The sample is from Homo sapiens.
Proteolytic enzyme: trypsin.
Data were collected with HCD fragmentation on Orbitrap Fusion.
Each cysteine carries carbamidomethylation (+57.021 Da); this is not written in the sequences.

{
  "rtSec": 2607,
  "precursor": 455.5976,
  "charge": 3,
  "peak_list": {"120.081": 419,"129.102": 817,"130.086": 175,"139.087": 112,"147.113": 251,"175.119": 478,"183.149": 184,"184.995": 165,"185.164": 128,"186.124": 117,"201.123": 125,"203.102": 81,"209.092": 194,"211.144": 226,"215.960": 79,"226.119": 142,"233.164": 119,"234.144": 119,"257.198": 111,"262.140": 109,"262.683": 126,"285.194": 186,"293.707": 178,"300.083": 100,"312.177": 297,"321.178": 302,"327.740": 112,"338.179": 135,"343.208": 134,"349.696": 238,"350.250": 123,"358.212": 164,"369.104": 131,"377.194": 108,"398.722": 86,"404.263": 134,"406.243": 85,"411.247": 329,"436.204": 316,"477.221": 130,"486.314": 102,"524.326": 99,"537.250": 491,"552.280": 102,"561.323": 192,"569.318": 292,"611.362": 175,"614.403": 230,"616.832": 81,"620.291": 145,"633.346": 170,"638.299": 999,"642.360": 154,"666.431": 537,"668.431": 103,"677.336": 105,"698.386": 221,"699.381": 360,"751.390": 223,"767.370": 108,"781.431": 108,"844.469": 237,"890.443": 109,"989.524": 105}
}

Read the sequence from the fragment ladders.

The precursor appears at m/z 455.5976 with charge 3+; its neutral mass is 1363.771 Da.

y ions: C-terminus first, starting mass water plus a proton (19.018):
y1 147.113: +128.095 = K
y2 234.144: +87.031 = S
y3 321.178: +87.034 = S
y4 436.204: +115.026 = D
y5 537.250: +101.046 = T
y6 638.299: +101.049 = T
y7 751.390: +113.091 = L/I
Gap between the last y ion and the whole peptide (MH+): 613.39 = a stretch of undetermined residues

b ions, from the N-terminus, starting at a proton (1.007):
b2 257.198: +256.191 = tentatively K + K
b 614.403: +357.205 = a stretch of undetermined residues

What the steps support is <256.191><357.205>LTTDSSK; they leave the rest open. Read L as L or I.

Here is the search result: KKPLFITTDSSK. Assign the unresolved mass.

256.191: KK, 256.190 by calculation
357.205: PLF, 357.205 by calculation
Whole peptide: calculated 1363.771 Da, measured 1363.771.

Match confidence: 0.99
Explained peaks: 638.299: y6, 129.102: b2 2+, 537.250: y5, 120.081: F immonium, 436.204: y4, 321.178: y3, 147.113: y1, 614.403: b5, 751.390: y7, 130.086: y1-NH3, 358.212: PLF internal, 620.291: y6-H2O, 234.144: y2, 257.198: b2